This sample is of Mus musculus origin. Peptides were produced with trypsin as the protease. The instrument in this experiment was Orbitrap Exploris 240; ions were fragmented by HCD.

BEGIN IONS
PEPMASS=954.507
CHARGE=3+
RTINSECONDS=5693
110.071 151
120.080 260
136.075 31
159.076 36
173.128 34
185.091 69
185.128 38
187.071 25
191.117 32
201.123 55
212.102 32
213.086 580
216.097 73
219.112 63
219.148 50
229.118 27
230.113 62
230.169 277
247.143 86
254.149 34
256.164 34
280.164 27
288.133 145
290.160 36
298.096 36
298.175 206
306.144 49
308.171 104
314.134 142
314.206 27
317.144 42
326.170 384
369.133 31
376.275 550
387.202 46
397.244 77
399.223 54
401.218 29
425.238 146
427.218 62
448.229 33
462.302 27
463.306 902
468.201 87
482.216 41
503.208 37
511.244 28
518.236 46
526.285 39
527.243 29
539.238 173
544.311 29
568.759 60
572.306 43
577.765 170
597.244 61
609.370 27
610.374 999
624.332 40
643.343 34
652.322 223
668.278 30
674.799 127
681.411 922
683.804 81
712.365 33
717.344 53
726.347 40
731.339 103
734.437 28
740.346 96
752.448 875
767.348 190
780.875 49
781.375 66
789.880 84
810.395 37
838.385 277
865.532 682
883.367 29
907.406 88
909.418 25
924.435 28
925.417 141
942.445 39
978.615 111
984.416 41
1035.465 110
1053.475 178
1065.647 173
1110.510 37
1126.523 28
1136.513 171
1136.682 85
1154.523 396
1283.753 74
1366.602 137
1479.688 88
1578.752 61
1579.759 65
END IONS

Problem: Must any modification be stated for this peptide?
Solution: Yes, the peptide has carbamidomethylation on C4 and a TMT 6/10/11-plex tag on K25.

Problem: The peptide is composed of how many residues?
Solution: It has 25 residues.

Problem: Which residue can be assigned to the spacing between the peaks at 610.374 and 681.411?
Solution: The gap equals 71.037 and corresponds to alanine (A), which has a residue mass of 71.037.

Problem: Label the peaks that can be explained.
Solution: 376.275 (y1); 463.306 (y2); 610.374 (y3); 681.411 (y4); 752.448 (y5); 865.532 (y6); 978.615 (y7); 1065.647 (y8); 1136.682 (y9); 1283.753 (y10); 308.171 (b3); 468.201 (b4); 539.238 (b5); 652.322 (b6); 767.348 (b7); 838.385 (b8); 925.417 (b9); 1053.475 (b10); 527.243 (b10^2); 1154.523 (b11); 577.765 (b11^2); 1366.602 (b13); 683.804 (b13^2); 1479.688 (b14); 740.346 (b14^2); 1578.752 (b15); 789.880 (b15^2); 942.445 (b18^2); 734.437 (y5-H2O); 290.160 (b3-H2O); 907.406 (b9-H2O); 1035.465 (b10-H2O); 518.236 (b10-H2O^2); 1136.513 (b11-H2O); 568.759 (b11-H2O^2); 674.799 (b13-H2O^2); 731.339 (b14-H2O^2); 780.875 (b15-H2O^2); 511.244 (a5); 810.395 (a8); 1126.523 (a11); 159.076 (internal-AS); 173.128 (internal-SI-CO); 185.091 (internal-PD-CO); 185.128 (internal-AI); 187.071 (internal-DA); 191.117 (internal-FA-CO); 201.123 (internal-SI); 212.102 (internal-QT-H2O); 213.086 (internal-PD); 216.097 (internal-SQ); 219.112 (internal-FA); 219.148 (internal-VF-CO); 229.118 (internal-ID); 230.113 (internal-QT); 247.143 (internal-VF); 256.164 (internal-LAA); 288.133 (internal-FAS-H2O); 298.096 (internal-HC[Carbamidomethyl]); 306.144 (internal-FAS); 314.134 (internal-TPD); 314.206 (internal-SIL); 317.144 (internal-SQT); 326.170 (internal-PDI); 369.133 (internal-HC[Carbamidomethyl]A); 425.238 (internal-PDIV); 427.218 (internal-TPDI); 482.216 (internal-IHC[Carbamidomethyl]A); 572.306 (internal-PDIVF); 643.343 (internal-PDIVFA); 110.071 (Imm-H); 120.080 (Imm-F); 230.169 (cleaved tag); 781.375 (b15-H2O^2 M+1); 1579.759 (b15 M+1)

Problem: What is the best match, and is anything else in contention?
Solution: {"GIHC[Carbamidomethyl]AIDASQTPDIVFASILAAFSK[TMT6plex]": "almost certain"}